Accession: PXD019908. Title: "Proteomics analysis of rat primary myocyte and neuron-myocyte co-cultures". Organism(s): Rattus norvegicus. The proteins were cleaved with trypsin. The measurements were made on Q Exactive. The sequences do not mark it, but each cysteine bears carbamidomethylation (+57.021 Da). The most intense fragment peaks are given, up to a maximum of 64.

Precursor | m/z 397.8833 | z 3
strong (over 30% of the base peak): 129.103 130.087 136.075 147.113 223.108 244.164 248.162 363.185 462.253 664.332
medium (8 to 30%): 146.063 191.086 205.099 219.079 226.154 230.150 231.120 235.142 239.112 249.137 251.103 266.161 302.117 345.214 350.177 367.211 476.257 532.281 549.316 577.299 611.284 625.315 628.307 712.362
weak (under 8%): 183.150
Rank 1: KHTLSYVDTK
P(correct): 99%
PTMs: none; Theoretical neutral mass: 1190.6295 Da; Intensity explained: 59%; Cleavages seen: 9 of 9; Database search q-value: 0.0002; Organism: Rattus norvegicus; Observed mass: 1190.628 Da; Order not shown by the fragments: none
Assigned peaks: 129.103 [y1-H2O] | 130.087 [y1-NH3] | 136.075 [immonium Y] | 147.113 [y1] | 223.108 [SY-CO internal] | 230.150 [y2-H2O] | 248.162 [y2] | 249.137 [b2-NH3] | 251.103 [SY internal] | 266.161 [b2] | 350.177 [b3-NH3] | 363.185 [y3] | 367.211 [b3] | 462.253 [y4] | 532.281 [y9++] | 549.316 [b5-H2O] | 625.315 [y5] | 712.362 [y6]